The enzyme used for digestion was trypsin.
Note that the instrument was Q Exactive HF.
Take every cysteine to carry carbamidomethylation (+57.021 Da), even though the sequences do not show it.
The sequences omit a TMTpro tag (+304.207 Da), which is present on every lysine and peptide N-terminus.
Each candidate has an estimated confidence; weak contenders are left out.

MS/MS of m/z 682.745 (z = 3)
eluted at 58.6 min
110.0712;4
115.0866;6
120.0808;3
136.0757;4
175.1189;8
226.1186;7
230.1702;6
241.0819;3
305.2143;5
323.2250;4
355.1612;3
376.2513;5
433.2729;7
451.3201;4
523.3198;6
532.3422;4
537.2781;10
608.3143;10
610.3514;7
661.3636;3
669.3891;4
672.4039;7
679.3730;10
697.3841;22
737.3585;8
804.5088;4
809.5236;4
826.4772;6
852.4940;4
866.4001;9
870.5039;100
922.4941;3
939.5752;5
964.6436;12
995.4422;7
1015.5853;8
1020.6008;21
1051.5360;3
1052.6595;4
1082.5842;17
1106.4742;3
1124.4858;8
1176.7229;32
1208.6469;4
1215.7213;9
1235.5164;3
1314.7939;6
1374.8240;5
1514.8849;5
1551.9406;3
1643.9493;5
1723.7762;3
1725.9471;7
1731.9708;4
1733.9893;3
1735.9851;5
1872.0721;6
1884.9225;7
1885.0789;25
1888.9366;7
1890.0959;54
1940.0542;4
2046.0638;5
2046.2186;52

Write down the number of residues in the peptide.
Length: 13 residues.

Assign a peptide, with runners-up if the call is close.
QVKPDPTPLLSSR, 99%

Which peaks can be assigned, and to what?
175.12 (y1+), 672.40 (y6+), 870.50 (y8+), 1082.58 (y10+), 1514.88 (y11+), 433.27 (b1+), 532.34 (b2+), 964.64 (b3+), 1176.72 (b5+), 1374.82 (b7+), 852.49 (y8-H2O+), 2046.22 (precursor+), 305.21 (cleaved tag)